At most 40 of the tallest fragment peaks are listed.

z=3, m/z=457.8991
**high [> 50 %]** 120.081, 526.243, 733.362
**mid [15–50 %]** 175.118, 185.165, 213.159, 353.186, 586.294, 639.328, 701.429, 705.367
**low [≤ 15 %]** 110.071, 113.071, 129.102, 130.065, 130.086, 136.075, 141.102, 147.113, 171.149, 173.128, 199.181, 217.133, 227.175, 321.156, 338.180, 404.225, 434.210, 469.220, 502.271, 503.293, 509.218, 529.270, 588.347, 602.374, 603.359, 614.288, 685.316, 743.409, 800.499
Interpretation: TARAEGFLGMYR
Match confidence: confident
Not ruled out: none
PTMs: none
Theoretical neutral mass: 1370.6765 Da
Intensity explained: 60%
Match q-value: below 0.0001
Protein: Mitochondrial glutamate carrier 2 (Slc25a18, Q9DB41)
Protein's organism: Mus musculus
Neutral mass: 1370.675 Da
Order not shown by the fragments: T1-E5
Interpreted peaks: 175.118 (y1); 338.180 (y2); 469.220 (y3); 526.243 (y4); 639.328 (y5); 529.270 (b5); 586.294 (b6); 733.362 (b7); 321.156 (y2-NH3); 509.218 (y4-NH3); 705.367 (a7); 120.081 (immonium F); 136.075 (immonium Y)

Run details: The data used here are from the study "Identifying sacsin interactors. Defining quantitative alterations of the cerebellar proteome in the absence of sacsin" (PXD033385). The study covers Homo sapiens and Mus musculus. Mouse cerebellum lysed in 8 M urea, in-solution trypsin digestion, label-free nLC-ESI-MS/MS on Orbitrap Exploris 480; sacsin immunoprecipitation eluates from differentiated SH-SY5Y cells analysed on Q Exactive HF. For digestion, trypsin was used. The spectra were recorded with HCD fragmentation.